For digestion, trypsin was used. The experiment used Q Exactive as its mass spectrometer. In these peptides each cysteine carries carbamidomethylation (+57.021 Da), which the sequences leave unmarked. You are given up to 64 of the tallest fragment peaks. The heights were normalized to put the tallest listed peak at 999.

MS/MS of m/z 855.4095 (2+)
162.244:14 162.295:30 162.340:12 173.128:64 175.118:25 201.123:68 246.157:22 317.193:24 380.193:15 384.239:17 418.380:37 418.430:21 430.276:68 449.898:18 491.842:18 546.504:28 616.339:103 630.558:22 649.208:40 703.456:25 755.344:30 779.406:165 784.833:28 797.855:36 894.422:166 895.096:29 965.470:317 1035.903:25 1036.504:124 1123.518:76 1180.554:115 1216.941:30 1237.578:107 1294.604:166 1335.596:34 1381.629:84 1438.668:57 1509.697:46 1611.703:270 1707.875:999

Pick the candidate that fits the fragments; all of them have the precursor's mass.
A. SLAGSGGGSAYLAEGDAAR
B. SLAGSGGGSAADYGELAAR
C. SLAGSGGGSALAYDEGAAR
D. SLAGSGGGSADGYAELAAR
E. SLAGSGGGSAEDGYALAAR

Answer: B, SLAGSGGGSAADYGELAAR.

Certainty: almost certain
Identified fragments:
173.13 a2
175.12 y1
201.12 b2
246.16 y2
317.19 y3
430.28 y4
616.34 y6
755.34 y17 2+
779.41 y7
894.42 y8
965.47 y9
1036.50 y10
1123.52 y11
1180.55 y12
1237.58 y13
1294.60 y14
1381.63 y15
1438.67 y16
1509.70 y17